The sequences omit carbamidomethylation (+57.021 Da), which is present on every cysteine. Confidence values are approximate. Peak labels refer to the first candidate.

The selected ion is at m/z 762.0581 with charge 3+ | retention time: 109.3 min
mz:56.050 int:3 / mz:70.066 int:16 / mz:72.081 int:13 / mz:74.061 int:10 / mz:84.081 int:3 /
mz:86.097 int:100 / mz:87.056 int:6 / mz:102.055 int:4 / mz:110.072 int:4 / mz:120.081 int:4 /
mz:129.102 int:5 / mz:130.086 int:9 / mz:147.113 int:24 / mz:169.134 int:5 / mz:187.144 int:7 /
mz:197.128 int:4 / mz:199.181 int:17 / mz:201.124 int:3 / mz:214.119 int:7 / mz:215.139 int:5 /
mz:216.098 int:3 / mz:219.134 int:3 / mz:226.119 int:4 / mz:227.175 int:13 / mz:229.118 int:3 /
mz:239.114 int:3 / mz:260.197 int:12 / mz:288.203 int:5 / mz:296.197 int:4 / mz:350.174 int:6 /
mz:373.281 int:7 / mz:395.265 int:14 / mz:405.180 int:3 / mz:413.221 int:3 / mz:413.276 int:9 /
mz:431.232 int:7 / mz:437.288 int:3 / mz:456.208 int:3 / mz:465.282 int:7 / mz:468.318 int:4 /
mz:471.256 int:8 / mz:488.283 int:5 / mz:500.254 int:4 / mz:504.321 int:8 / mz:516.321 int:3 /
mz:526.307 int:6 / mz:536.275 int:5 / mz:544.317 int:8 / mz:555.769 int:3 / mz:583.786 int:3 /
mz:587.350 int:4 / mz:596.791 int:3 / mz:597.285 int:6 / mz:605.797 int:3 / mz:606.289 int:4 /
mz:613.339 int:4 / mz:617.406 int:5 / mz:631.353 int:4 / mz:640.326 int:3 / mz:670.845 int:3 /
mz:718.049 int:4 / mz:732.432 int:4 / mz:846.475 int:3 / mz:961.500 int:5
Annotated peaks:
mz,ion
288.203,y2+ +LR
488.283,y4+ +AE
587.350,y5+ +V
471.256,y8++ +PQE
214.119,b2+ +VN
961.500,y18-H2O++
70.066,immonium P
72.081,immonium V
74.061,immonium T
86.097,immonium L/I
87.056,immonium N
102.055,immonium E
Top hit: VNMSTIELGPVSDPQEVAELR
Confidence: 0.90
Alternatives: none
Modifications: none | Elemental formula: C97H162N26O35S | Calculated mass: 2283.1417 Da | Backbone bonds with an ion: 5 of 20 | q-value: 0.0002 | Protein: Glutamate synthase [NADH] (CNAG_04862, J9VXJ9) | Position in protein: 1452-1472 | Protein's organism: Cryptococcus neoformans | Observed mass: 2283.152 Da | Order taken from the database: V1-N2, M3-D13, P14-E16, A18-E19, L20-R21

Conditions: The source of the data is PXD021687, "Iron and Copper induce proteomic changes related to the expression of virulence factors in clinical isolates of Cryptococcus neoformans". The sample originates from Cryptococcus neoformans VNI. Sample details: strain: clinical isolate 2807 (VNI); material: cytoplasmic protein extract of yeast cells; medium: minimal medium. Protease: trypsin. MS used: Q Exactive HF.